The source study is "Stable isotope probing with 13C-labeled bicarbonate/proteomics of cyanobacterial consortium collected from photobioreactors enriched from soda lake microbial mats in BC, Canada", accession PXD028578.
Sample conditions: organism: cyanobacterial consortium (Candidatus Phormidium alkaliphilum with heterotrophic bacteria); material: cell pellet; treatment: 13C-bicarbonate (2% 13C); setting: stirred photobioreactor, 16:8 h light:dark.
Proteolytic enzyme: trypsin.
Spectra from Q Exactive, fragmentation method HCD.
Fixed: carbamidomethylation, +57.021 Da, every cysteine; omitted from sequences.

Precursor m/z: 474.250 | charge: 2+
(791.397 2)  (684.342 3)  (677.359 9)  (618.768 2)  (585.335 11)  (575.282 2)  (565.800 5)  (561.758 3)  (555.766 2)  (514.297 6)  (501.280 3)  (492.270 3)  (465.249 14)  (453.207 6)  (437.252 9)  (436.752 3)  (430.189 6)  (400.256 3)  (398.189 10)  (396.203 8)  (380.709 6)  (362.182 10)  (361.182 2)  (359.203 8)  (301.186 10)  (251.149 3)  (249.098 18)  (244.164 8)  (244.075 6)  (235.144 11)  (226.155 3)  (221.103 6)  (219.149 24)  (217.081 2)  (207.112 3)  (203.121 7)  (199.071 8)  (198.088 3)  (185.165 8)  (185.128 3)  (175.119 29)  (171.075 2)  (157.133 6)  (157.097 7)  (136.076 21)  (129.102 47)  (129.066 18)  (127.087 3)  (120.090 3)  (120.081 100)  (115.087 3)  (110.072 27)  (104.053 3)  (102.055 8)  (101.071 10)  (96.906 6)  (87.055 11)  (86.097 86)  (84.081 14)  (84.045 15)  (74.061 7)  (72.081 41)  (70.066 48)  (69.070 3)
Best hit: QSFANVGPK (confident, 99%)
Formula: C42H66N12O13 | Cleavages seen: 5 of 8 | Neutral mass: 946.485 Da | Order not fixed by the main ion series: Q1-F3, P8-K9
Explained peaks: 244.164 [y2], 301.186 [y3], 400.256 [y4], 514.297 [y5], 585.335 [y6], 129.102 [y1-H2O], 226.155 [y2-H2O], 198.088 [b2-H2O], 199.071 [b2-NH3], 101.071 [a1], 465.249 [p-H2O++], 70.066 [immonium P], 72.081 [immonium V], 84.045 [immonium Q-NH3], 84.081 [immonium K-NH3], 87.055 [immonium N], 120.081 [immonium F]